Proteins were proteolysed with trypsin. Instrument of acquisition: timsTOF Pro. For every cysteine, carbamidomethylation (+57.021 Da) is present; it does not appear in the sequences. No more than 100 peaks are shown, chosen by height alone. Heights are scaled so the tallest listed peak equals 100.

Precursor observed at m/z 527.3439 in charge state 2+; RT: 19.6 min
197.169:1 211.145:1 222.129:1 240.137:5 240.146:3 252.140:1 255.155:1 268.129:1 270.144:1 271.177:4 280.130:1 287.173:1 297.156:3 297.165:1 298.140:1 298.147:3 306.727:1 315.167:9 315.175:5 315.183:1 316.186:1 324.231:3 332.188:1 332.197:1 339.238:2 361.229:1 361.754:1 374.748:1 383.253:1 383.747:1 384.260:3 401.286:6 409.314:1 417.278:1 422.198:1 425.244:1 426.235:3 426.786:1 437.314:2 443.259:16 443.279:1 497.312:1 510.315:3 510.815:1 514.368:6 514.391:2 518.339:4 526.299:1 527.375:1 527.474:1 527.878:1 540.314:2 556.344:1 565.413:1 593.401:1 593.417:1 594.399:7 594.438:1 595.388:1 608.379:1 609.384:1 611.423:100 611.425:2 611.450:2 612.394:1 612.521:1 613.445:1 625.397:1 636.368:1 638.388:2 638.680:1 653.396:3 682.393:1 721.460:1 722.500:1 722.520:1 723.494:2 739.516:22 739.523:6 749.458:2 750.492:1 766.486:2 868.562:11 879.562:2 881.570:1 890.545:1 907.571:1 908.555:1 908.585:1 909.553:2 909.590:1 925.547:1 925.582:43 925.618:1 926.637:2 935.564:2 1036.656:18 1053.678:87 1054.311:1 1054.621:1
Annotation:
- y3, 401.286
- y4, 514.368
- y5, 611.425
- y6, 739.516
- b3, 315.167
- b4, 443.259
- b5, 540.314
- b6, 653.396
- b7, 766.486
- b7^2, 383.747
- b8, 879.562
- y2-NH3, 271.177
- y3-NH3, 384.260
- y5-NH3, 594.399
- y6-NH3, 722.500
- y6-NH3^2, 361.754
- b3-H2O, 297.156
- b3-NH3, 298.140
- b4-H2O, 425.244
- b4-NH3, 426.235
- b6-NH3, 636.368
- b7-NH3, 749.458
- a3, 287.173
- a6, 625.397
- parent-H2O^2, 518.339
- parent, 1053.678
- LKP internal, 339.238
- PIIL internal, 437.314
Potential peptides: {"NSLKPIILR": "99%"}
Modifications: none | Monoisotopic mass: 1052.6706 Da | Error: +2.5 ppm | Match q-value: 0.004